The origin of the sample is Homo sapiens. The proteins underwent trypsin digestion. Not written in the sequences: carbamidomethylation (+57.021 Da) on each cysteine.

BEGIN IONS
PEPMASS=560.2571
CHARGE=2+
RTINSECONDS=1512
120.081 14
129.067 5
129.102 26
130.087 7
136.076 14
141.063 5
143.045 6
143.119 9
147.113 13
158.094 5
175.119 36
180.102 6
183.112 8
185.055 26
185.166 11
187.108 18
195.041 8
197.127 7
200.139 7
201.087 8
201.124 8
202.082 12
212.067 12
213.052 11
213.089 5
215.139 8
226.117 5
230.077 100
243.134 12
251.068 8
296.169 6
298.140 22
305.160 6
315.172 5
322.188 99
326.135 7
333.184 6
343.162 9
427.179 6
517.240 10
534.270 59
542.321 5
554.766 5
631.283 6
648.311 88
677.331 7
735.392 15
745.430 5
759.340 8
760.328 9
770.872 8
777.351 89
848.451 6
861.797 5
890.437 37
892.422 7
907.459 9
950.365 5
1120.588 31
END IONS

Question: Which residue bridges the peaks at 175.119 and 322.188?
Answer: They sit 147.069 apart, and that matches phenylalanine (F) (residue mass 147.068).

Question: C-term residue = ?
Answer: R, arginine.

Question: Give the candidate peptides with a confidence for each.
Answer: DNLENPDFR
Chance of being right: 99%

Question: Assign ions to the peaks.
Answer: immonium F 120.081, y1-NH3+ 158.094, y1+ 175.119, a2+ 202.082, b2-H2O+ 212.067, b2-NH3+ 213.052, int(PD) 213.089, int(LE-CO) 215.139, b2+ 230.077, int(LE) 243.134, y2-NH3+ 305.160, y2+ 322.188, b3-NH3+ 326.135, b3+ 343.162, y4-NH3+ 517.240, y4+ 534.270, y5-NH3+ 631.283, y5+ 648.311, y6-H2O+ 759.340, y6-NH3+ 760.328, y6+ 777.351, y7+ 890.437

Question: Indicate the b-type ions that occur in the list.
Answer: b2 and b3.

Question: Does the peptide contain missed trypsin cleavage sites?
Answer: There are none.

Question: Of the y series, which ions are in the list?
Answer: y1, y2, y4, y5, y6 and y7.